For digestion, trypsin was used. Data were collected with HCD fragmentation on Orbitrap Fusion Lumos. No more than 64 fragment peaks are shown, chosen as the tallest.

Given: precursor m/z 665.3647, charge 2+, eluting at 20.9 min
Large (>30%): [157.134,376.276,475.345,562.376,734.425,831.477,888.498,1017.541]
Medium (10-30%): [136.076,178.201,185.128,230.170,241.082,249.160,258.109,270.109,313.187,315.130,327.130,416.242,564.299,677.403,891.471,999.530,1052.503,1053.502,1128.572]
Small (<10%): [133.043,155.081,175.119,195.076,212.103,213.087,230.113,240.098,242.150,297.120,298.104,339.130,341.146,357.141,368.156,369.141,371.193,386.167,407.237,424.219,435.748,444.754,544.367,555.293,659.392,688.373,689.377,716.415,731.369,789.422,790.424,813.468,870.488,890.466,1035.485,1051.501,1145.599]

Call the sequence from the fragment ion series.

The neutral mass calculated from the precursor m/z 665.3647 and charge 2+ is 1328.715 Da.

Stepping through the y ions from the C-terminus, beginning from water plus a proton (19.018):
y1 376.276: +357.258 = K(+229.16)
y2 475.345: +99.069 = V
y3 562.376: +87.031 = S
y4 677.403: +115.027 = D
y5 734.425: +57.022 = G
y6 831.477: +97.052 = P
y7 888.498: +57.021 = G
y8 1017.541: +129.043 = E
y9 1145.599: +128.058 = Q
Final y -> MH+: 184.12 = a gap, perhaps A + L/I

Beginning at a proton (1.007), read the b ions from the N-terminus:
b2 185.128: +184.121 = a gap, perhaps A + L/I
b3 313.187: +128.059 = Q

Combined: (184.121 Da)QEGPGDSVK(+229.16). These steps give only the mass of each gap.

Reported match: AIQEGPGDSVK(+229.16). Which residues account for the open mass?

The gap of 184.121 is AI, calculated 184.121.
Peptide mass: 1328.714 Da (calculated).

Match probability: 0.99
Ion assignments: 155.081 int(GP); 157.134 a(2); 185.128 b(2); 212.103 int(GPG); 230.113 int(QE-CO); 230.170 cleaved tag; 240.098 int(QE-H2O); 242.150 int(IQ); 258.109 int(QE); 270.109 int(PGD); 297.120 int(QEG-H2O); 313.187 b(3); 315.130 int(QEG); 327.130 int(GPGD); 341.146 int(EGPG); 357.141 int(PGDS); 371.193 int(IQE); 376.276 y(1); 407.237 y(6)-H2O^2; 416.242 y(6)^2; 424.219 b(4)-H2O; 435.748 y(7)-H2O^2; 444.754 y(7)^2; 475.345 y(2); 544.367 y(3)-H2O; 562.376 y(3); 564.299 y(9)-H2O^2; 659.392 y(4)-H2O; 677.403 y(4); 716.415 y(5)-H2O; 734.425 y(5); 813.468 y(6)-H2O; 831.477 y(6); 870.488 y(7)-H2O; 888.498 y(7); 999.530 y(8)-H2O; 1017.541 y(8); 1128.572 y(9)-NH3; 1145.599 y(9)